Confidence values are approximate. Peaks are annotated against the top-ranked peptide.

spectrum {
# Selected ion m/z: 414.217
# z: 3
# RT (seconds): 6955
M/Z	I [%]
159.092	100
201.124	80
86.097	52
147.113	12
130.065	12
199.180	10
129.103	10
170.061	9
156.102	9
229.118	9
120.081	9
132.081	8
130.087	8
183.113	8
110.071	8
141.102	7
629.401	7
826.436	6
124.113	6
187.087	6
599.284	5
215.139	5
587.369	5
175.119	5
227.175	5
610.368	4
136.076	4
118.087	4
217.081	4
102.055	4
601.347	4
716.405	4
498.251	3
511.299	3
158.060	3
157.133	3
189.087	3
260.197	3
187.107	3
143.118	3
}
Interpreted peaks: 147.11 -> y(1), 260.20 -> y(2), 511.30 -> y(4), 610.37 -> y(5), 826.44 -> y(7), 229.12 -> b(2), 129.10 -> y(1)-H2O, 130.09 -> y(1)-NH3, 498.25 -> y(8)-NH3^2+, 201.12 -> a(2), 189.09 -> int SE-CO, 217.08 -> int SE, 86.10 -> imm. L/I, 102.06 -> imm. E, 110.07 -> imm. H, 159.09 -> imm. W
Candidates, best first:
1) DIWSEVNHLK | 99%
Theoretical neutral mass: 1239.6248 Da | Intensity explained: 68% | Bonds covered: 6 of 9 | Source protein: COLlagen structural (col-117, G5EDG6) | Protein positions: 59-68 | Taxon: Caenorhabditis elegans | Neutral mass: 1239.629 Da

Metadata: Species in the dataset: Caenorhabditis elegans and Homo sapiens. Digestion was done with trypsin. Fragmentation: HCD; instrument: Q Exactive HF.